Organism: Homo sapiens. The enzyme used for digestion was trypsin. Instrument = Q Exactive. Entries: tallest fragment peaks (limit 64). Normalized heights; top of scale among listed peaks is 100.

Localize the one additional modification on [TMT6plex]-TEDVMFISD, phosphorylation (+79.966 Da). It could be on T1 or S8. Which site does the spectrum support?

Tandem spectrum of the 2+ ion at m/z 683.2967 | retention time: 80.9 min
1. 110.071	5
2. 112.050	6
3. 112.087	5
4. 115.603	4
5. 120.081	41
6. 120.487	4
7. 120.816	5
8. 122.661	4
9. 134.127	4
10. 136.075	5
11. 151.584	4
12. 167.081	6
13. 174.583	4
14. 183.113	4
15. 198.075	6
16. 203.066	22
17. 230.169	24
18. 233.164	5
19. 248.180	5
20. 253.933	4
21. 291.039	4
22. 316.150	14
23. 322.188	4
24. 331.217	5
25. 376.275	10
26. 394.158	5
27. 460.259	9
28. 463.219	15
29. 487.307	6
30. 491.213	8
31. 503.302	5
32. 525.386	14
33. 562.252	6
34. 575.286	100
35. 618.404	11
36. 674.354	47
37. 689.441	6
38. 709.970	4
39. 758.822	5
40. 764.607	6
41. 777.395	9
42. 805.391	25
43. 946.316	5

S8, not T1, is consistent with b3+ at 575.286, b4+ at 674.354 and b5+ at 805.391. The modification is located at S8, i.e. [TMT6plex]-TEDVMFIS[Phospho]D.

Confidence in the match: 99%
Assigned peaks: b1+ (331.217) | b2+ (460.259) | b3+ (575.286) | b4+ (674.354) | b5+ (805.391) | y2-H3PO4+ (203.066) | y3-H3PO4+ (316.150) | y4-H3PO4+ (463.219) | a5+ (777.395) | imm F (120.081) | whole tag (230.169)